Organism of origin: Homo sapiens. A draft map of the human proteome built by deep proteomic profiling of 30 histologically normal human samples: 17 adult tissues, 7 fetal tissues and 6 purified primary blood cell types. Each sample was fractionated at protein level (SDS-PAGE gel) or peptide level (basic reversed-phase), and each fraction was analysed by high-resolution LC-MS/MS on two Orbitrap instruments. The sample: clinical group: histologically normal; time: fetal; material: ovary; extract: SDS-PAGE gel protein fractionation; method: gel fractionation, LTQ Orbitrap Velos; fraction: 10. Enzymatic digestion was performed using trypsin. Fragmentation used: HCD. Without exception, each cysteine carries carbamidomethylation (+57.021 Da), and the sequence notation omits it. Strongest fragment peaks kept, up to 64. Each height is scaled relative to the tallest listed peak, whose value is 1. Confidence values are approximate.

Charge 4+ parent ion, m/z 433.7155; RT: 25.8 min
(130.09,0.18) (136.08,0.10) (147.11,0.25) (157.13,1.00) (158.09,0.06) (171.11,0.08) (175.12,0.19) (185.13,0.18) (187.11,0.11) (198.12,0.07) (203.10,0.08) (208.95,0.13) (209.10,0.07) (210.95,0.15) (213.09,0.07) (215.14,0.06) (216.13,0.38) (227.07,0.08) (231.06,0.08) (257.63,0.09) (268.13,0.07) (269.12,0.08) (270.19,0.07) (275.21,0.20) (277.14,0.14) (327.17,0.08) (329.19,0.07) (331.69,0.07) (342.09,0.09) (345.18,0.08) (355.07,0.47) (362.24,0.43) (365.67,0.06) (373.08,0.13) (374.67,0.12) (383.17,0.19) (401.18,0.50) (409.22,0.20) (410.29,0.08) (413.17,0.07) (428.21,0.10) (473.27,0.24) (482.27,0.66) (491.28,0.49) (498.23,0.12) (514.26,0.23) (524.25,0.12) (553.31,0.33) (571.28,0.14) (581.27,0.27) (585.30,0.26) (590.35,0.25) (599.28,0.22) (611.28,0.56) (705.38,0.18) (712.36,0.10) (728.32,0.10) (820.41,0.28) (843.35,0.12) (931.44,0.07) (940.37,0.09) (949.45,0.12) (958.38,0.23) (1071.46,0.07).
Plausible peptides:
1) ALERDPTEDDVESKK | 0.99
Modifications: none | Molecular formula: C71H118N20O30 | Error: +0.4 ppm | Protein match: Transcriptional repressor p66-alpha (GATAD2A, Q86YP4) | Neutral mass: 1730.833 Da | Residues whose order the peaks leave open: A1-L2, E3-D5, P6-T7
Peaks accounted for: y1-NH3+ at 130.09 | y1+ at 147.11 | a2+ at 157.13 | b2+ at 185.13 | y2+ at 275.21 | internal ESK-H2O at 327.17 | internal ESK at 345.18 | y3+ at 362.24 | internal ERD-H2O at 383.17 | internal ERD at 401.18 | y4-H2O+ at 473.27 | y4+ at 491.28 | internal ERDP at 498.23 | internal LERD at 514.26 | b5+ at 585.30 | y5+ at 590.35 | y6+ at 705.38 | y7+ at 820.41 | y8-H2O+ at 931.44 | y8+ at 949.45